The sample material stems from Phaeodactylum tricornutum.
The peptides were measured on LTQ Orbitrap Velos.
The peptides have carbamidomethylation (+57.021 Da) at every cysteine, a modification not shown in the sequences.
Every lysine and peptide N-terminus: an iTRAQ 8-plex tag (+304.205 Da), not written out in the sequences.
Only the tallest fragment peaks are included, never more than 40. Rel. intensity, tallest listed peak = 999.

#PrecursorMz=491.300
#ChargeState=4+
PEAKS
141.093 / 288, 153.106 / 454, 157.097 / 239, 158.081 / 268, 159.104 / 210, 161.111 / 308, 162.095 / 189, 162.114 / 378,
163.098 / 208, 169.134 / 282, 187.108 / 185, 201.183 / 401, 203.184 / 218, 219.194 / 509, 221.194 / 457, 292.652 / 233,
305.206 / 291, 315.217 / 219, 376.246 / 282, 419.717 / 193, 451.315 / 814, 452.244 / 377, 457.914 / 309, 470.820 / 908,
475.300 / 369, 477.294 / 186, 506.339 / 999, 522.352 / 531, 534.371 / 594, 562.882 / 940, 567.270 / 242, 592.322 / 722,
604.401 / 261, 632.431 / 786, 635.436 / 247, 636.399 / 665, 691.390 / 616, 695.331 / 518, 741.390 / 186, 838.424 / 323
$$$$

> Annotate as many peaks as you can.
{"y1+ +K": 451.315, "y3++ +GK": 470.820, "y4++ +A": 506.339, "y5++ +L": 562.882, "y6++ +M(ox)": 636.399, "b1+ +A": 376.246, "b2+ +T": 477.294, "b3+ +D": 592.322, "b4+ +V": 691.390, "b5+ +M(ox)": 838.424, "y6-CH4SO++": 604.401, "precursor-CH4SO++++": 475.300, "tag ion": 305.206}

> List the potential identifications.
ATDVM(ox)LAGKK
Probability: 99%

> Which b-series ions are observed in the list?
b1, b2, b3, b4 and b5.

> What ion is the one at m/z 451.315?
At m/z 451.315 the ion is y1+, which denotes the last residue (K), charge 1+.

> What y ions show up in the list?
y1, y3, y4, y5 and y6.